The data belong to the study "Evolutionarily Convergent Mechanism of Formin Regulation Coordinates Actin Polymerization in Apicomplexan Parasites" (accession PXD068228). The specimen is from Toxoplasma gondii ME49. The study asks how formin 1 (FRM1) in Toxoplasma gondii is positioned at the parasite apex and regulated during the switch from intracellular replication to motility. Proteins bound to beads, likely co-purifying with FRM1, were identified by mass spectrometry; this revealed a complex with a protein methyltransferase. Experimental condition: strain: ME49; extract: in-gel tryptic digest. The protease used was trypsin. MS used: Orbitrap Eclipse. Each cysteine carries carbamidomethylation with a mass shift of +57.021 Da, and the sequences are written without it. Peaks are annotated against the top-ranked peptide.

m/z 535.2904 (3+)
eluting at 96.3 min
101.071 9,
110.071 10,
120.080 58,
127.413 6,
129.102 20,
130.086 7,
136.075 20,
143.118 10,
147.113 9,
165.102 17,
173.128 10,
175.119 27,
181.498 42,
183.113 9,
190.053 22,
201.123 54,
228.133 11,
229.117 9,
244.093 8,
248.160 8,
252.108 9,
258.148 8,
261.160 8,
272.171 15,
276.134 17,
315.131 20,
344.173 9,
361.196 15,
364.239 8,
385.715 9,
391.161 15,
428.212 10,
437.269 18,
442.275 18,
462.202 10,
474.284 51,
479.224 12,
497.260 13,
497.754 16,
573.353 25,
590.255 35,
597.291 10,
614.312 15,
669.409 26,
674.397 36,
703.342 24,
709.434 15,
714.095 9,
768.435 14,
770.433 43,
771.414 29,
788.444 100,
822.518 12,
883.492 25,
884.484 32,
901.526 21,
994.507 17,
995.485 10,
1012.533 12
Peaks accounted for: y1 at 175.12; y2 at 361.20; y3 at 474.28; y4 at 573.35; y5 at 674.40; y6 at 788.44; y7 at 901.53; b2 at 276.13; b3 at 391.16; b4 at 462.20; b5 at 590.26; b6 at 703.34; y2-NH3 at 344.17; y6-H2O at 770.43; y6-NH3 at 771.41; y6-H2O++ at 385.72; y7-NH3 at 884.48; int TV-CO at 173.13; int TV-H2O at 183.11; int TV at 201.12; int LN at 228.13; int QD at 244.09; int QDA at 315.13; int DAQI at 428.21; Q immonium at 101.07; F immonium at 120.08
Top hit: FQDAQILNTVLWR
Certainty: almost certain
Mods: none | Elemental formula: C74H114N20O20 | Theoretical neutral mass: 1602.8518 Da | Error: -1.5 ppm | Intensity explained: 59% | Cleavages seen: 11 of 12 | Protein match: Nrap protein (TGME49_207720, S8GKT4) | Protein's organism: Toxoplasma gondii